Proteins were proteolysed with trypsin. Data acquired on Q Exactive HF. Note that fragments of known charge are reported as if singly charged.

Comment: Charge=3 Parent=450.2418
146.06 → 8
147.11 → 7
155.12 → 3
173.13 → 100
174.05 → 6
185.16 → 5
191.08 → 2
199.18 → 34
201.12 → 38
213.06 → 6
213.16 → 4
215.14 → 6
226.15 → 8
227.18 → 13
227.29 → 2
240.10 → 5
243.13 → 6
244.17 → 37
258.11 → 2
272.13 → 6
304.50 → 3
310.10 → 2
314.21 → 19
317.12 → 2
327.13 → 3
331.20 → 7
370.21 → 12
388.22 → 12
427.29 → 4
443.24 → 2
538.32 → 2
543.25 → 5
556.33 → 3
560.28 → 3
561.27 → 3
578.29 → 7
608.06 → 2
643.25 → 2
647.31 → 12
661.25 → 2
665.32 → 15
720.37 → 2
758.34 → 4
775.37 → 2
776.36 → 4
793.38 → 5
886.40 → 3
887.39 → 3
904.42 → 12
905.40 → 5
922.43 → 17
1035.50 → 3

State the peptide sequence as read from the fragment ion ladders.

Since the precursor at m/z 450.2418 has charge 3+, its neutral mass is 1347.704 Da.

y series, read from the C-terminus, starting from water plus a proton (19.018):
y1 147.11: +128.09 = K
y2 244.17: +97.06 = P
y3 331.20: +87.03 = S
y4 388.22: +57.02 = G
y5 578.29: +190.07 = W(+3.99)
y6 665.32: +87.03 = S
y7 793.38: +128.06 = Q
y8 922.43: +129.05 = E
y9 1035.50: +113.07 = L/I
From the end of the y ladder to the whole peptide (MH+): 313.21 = a gap, left open

b fragments, read from the N-terminus, starting with one proton (1.007):
b2 201.12: +200.11 = a gap that fits L/I + S, or T + V (order open)
b3 314.21: +113.09 = L/I
b4 427.29: +113.08 = L/I
b5 556.33: +129.04 = E

Reading, N- to C-terminus: (200.11 Da)LLEQSW(kyn)GSPK (unresolved stretches are given as masses). Read L as L or I.

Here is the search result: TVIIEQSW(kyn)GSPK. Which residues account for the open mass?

Gap 200.11 -> TV (200.116)
The whole peptide comes to 1347.703 Da, against 1347.704 measured.

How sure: 90%
Peak annotations:
147.11: y1
173.13: a2
185.16: int VI-CO
199.18: int II-CO
201.12: b2
213.16: int VI
215.14: int IE-CO
226.15: y2-H2O
227.18: int II
240.10: int EQ-H2O
243.13: int IE
244.17: y2
258.11: int EQ
314.21: b3
331.20: y3
370.21: y4-H2O
388.22: y4
427.29: b4
538.32: b5-H2O
556.33: b5
560.28: y5-H2O
561.27: y5-NH3
578.29: y5
647.31: y6-H2O
665.32: y6
775.37: y7-H2O
776.36: y7-NH3
793.38: y7
904.42: y8-H2O
905.40: y8-NH3
922.43: y8
1035.50: y9